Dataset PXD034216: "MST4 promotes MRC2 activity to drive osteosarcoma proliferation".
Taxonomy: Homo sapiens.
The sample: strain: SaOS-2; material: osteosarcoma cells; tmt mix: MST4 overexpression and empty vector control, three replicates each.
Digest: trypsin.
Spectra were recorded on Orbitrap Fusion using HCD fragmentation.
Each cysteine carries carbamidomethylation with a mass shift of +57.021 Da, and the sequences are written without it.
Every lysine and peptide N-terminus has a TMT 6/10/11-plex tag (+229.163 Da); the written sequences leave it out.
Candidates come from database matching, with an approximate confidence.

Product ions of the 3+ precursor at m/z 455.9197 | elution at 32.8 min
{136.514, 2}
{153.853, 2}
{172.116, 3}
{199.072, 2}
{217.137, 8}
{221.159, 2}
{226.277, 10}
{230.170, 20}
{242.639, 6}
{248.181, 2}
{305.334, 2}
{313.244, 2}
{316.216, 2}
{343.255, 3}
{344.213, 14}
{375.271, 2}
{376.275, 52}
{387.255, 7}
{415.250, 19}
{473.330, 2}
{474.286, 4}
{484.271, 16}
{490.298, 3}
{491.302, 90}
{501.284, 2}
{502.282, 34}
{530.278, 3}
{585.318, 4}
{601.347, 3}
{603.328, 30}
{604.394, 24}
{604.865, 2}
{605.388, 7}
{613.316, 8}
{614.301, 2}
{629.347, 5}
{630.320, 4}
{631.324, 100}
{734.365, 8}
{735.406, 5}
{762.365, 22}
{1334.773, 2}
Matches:
  NASEMIDK [near certain, 99%]
Monoisotopic mass: 1364.7375 Da | Bonds covered: 7 of 7 | Taxon: Homo sapiens | Precursor neutral mass: 1364.737 Da | Order not fixed by the main ion series: none
Ion assignments: 376.28 [y_1], 491.30 [y_2], 344.21 [b_1], 415.25 [b_2], 502.28 [b_3], 631.32 [b_4], 762.37 [b_5], 484.27 [b_3-H2O], 613.32 [b_4-H2O], 614.30 [b_4-NH3], 316.22 [a_1], 387.26 [a_2], 474.29 [a_3], 603.33 [a_4], 734.37 [a_5], 230.17 [tag ion]